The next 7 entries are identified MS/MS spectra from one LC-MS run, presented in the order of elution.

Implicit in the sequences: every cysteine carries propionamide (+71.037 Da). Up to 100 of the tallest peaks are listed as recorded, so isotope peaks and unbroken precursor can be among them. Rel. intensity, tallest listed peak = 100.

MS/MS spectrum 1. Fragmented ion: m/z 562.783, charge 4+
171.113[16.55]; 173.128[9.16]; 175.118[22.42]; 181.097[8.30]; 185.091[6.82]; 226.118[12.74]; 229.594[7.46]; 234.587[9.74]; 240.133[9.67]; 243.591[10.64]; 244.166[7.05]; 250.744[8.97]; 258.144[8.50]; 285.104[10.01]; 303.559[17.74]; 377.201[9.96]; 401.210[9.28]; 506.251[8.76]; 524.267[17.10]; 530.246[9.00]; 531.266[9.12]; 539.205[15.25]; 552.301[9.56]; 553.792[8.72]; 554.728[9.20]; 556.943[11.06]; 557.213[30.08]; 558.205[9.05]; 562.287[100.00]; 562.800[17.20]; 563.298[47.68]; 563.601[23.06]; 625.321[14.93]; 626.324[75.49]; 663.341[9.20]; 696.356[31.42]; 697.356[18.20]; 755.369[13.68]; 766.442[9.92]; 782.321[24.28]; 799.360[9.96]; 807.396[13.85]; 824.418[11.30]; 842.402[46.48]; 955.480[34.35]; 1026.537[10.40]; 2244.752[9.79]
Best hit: HM[+15.9949]NSAPQKPTLTTQATFTEK picked at isotope +1 (probable, 90%)
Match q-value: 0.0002
From protein: Nuclear pore complex protein (NUP107, E1BDU0)
Position in protein: 766-785
Observed mass: 2247.103 Da (M+1 peak)
Fragment annotation: 626.324: y5 iso1; 696.356: y6; 557.213: b5; 782.321: b7; 697.356: y6 iso1; 524.267: y4; 539.205: b5-H2O; 625.321: y5; 807.396: y7-NH3; 824.418: y7; 243.591: b4^2+; 285.104: b2; 377.201: y3; 234.587: b4-H2O^2+; 506.251: y4-H2O; 258.144: y2-H2O

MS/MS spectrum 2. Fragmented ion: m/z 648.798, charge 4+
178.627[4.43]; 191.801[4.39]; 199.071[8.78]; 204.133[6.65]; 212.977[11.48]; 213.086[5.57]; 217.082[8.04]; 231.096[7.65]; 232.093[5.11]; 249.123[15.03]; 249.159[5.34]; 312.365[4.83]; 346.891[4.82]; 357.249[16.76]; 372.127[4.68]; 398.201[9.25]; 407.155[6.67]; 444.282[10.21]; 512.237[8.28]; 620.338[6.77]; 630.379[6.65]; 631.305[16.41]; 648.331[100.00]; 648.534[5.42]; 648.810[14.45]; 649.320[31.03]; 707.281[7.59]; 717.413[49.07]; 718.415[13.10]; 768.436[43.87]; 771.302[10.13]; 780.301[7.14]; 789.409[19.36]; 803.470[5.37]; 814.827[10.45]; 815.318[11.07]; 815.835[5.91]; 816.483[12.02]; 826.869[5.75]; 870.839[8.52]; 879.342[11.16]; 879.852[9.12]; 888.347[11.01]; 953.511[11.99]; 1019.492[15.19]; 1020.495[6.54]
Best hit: QNEDKNHSDSSTSESEVSSVSPIK picked at isotope +1 (probable, 90%)
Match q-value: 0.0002
From protein: Protein phosphatase 4 regulatory subunit 2 (PPP4R2, F1N3Z8)
Position in protein: 239-262
Observed mass: 2591.163 Da (M+1 peak)
Fragment annotation: 717.413: y7; 357.249: y3; 718.415: y7 iso1; 816.483: y8; 879.342: b16-H2O^2+; 815.318: b15-NH3^2+; 888.347: b16^2+; 814.827: b15-H2O^2+; 444.282: y4; 771.302: b14-H2O^2+; 707.281: b13-NH3^2+; 780.301: b14^2+; 630.379: y6

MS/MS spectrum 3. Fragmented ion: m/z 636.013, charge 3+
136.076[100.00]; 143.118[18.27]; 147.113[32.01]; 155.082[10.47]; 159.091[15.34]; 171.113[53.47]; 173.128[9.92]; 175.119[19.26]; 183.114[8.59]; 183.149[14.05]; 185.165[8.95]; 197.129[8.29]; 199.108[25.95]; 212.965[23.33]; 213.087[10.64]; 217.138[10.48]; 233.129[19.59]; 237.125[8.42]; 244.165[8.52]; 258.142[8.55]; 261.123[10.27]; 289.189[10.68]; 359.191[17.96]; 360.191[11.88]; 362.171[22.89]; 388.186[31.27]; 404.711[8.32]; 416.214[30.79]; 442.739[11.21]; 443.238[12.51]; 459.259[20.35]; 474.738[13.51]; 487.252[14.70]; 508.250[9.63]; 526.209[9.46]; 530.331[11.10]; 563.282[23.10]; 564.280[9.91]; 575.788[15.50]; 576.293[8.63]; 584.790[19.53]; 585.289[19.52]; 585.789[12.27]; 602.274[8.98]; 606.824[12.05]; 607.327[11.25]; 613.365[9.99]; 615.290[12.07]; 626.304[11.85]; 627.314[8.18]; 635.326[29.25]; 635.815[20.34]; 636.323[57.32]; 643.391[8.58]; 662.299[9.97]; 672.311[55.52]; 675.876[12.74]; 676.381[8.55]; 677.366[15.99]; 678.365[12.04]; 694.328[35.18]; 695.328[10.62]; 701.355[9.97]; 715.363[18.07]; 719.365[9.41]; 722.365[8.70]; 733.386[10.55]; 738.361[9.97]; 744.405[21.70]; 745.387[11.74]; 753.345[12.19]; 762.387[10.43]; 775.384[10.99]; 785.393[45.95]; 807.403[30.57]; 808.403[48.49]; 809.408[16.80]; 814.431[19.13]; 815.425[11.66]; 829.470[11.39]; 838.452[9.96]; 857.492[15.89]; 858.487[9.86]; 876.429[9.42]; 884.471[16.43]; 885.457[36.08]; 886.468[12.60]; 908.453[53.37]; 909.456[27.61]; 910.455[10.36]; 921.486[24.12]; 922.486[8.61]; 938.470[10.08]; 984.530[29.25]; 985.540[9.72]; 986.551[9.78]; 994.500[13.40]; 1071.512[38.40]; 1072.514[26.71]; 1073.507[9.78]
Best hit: AVLKEGTDAVIMM[+15.9949]LQAAK picked at isotope +1 (secure, 98%)
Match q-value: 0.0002
From protein: Isoleucine--tRNA ligase, mitochondrial (IARS2, G3MWG4)
Position in protein: 434-451
Observed mass: 1905.017 Da (M+1 peak)
Fragment annotation: 171.113: b2; 808.403: y7; 885.457: b9; 147.113: y1; 416.214: int(KEGT); 984.530: b10; 921.486: y8; 744.405: y7-CH4SO; 814.431: b8; 143.118: a2; 809.408: y7 iso1; 677.366: y6; 857.492: y8-CH4SO; 886.468: b9 iso1; 443.238: b9^2+; 678.365: y6 iso1; 530.331: y5; 289.189: y3; 613.365: y6-CH4SO; 738.361: y14-H2O^2+; 986.551: b10 iso2; 985.540: b10 iso1; 922.486: y8 iso1; 404.711: y7^2+

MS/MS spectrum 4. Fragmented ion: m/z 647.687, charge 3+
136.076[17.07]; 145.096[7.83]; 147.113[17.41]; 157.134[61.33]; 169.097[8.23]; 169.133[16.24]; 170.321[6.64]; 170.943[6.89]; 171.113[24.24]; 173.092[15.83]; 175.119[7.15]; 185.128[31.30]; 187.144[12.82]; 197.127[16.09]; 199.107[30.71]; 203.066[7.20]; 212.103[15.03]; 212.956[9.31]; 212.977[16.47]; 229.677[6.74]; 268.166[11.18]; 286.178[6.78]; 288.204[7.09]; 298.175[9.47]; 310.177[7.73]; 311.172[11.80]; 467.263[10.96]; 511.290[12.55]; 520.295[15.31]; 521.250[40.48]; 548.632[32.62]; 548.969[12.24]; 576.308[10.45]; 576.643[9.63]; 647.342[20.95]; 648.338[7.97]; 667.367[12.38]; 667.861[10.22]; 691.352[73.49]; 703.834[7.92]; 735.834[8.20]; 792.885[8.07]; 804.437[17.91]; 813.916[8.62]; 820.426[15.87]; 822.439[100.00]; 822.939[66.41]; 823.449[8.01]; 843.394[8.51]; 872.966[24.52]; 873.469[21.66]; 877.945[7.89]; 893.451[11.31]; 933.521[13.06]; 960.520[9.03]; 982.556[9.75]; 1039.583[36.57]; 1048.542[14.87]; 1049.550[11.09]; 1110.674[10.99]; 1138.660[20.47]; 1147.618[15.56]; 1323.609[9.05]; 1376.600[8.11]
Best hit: VPTPNVSVVDLTCRLEK (secure, 99%)
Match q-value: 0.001
Observed mass: 1940.039 Da
Fragment annotation: 822.439: y14^2+; 822.939: y14^2+ iso1; 548.632: y14^3+; 872.966: y15^2+; 873.469: y15^2+ iso1; 147.113: y1; 169.133: a2; 197.127: b2; 820.426: y6; 1147.618: y9; 1048.542: y8; 933.521: y7; 667.367: y11^2+; 548.969: y14^3+ iso1; 311.172: int(PNV); 268.166: int(VSV-H2O); 1049.550: y8 iso1; 467.263: y7^2+; 298.175: b3; 813.916: y14-NH3^2+; 286.178: int(VSV)

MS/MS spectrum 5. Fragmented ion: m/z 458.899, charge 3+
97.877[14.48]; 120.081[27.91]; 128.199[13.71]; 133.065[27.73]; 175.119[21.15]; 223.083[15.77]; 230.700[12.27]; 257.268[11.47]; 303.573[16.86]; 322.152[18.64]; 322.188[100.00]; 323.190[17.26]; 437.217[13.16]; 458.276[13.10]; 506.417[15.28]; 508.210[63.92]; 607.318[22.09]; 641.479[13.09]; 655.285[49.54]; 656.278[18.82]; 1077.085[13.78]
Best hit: [+27.9949]-GHVADFLVADFR (probable, 90%)
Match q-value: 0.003
From protein: Ketohexokinase (KHK, A0AAF6DLZ8)
Position in protein: 46-57
Observed mass: 1373.675 Da
Fragment annotation: 322.188: y2; 508.210: b5; 655.285: b6; 120.081: F immonium; 607.318: y5; 175.119: y1; 322.152: b3; 323.190: y2 iso1; 223.083: b2; 437.217: y3

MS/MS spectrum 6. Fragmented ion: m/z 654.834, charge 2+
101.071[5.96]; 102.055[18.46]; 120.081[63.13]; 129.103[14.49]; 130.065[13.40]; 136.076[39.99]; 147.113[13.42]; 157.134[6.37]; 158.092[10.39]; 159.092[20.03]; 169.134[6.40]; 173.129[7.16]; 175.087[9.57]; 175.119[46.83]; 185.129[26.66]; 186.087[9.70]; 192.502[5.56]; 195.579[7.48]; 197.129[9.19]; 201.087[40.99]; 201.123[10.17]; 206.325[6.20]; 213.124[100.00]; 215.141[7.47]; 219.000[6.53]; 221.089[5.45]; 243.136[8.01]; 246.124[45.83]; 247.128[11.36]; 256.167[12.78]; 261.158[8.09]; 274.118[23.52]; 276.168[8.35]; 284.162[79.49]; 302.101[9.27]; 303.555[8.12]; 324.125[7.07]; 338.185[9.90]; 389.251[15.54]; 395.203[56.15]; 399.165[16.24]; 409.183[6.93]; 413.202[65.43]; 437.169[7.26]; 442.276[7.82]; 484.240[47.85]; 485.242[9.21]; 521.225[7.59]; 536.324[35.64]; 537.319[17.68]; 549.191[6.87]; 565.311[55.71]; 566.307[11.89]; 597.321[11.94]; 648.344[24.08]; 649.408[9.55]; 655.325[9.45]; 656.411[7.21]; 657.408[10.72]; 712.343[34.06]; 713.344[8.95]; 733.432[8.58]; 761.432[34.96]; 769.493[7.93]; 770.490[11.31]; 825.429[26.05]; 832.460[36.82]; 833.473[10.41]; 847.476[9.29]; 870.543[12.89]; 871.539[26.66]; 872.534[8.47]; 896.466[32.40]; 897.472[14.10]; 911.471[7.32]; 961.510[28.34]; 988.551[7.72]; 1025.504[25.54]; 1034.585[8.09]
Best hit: [+27.9949]-ALAEALM[+15.9949]GLGYR (probable, 90%)
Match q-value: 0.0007
From protein: Serine hydroxymethyltransferase, cytosolic (SHMT1, Q5E9P9)
Position in protein: 337-348
Observed mass: 1307.653 Da
Fragment annotation: 213.124: b2; 284.162: b3; 413.202: b4; 395.203: y3; 565.311: y5; 484.240: b5; 175.119: y1; 201.087: int(AE); 136.076: Y immonium; 761.432: y7-CH4SO; 712.343: y6; 896.466: y8; 961.510: y9-CH4SO; 185.129: a2; 825.429: y7; 1025.504: y9; 648.344: y6-CH4SO; 102.055: E immonium; 897.472: y8 iso1; 256.167: a3; 597.321: b6; 158.092: y1-NH3; 338.185: y2; 485.242: b5 iso1; 713.344: y6 iso1

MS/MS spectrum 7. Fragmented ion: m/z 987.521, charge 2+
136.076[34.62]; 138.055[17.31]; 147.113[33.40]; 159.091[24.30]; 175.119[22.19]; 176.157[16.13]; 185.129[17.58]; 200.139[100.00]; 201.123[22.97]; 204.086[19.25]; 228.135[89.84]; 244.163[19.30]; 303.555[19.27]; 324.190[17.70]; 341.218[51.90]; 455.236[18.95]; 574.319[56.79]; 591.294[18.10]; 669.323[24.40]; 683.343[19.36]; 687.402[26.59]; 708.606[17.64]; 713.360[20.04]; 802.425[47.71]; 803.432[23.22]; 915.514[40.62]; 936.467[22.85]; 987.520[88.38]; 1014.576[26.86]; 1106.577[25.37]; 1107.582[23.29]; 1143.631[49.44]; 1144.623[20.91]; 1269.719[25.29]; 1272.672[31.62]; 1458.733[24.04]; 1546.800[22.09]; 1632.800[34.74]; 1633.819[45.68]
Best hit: NLLSSWEEVIDIADQLK picked at isotope +1 (secure, 99%)
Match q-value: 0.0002
From protein: Tubulin-specific chaperone E (TBCE, Q32KS0)
Position in protein: 163-179
Observed mass: 1973.027 Da (M+1 peak)
Fragment annotation: 200.139: a2; 228.135: b2; 574.319: y5; 341.218: b3; 1143.631: y10; 802.425: y7; 915.514: y8; 1632.800: y14; 147.113: y1; 1272.672: y11; 1014.576: y9; 687.402: y6; 159.091: W immonium; 1458.733: y12; 803.432: y7 iso1; 201.123: int(LS); 683.343: b6-H2O; 324.190: b3-NH3; 185.129: int(IA)

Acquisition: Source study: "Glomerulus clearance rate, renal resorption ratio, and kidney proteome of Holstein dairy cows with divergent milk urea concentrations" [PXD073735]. Species of origin: Bos taurus. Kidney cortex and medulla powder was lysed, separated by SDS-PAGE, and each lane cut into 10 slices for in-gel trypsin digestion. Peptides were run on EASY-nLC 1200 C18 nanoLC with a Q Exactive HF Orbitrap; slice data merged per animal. Conditions of this sample: strain: German Holstein; material: kidney cortex and medulla; medium: total mixed ration, 15% crude protein. Enzyme: trypsin. Acquired on Q Exactive HF.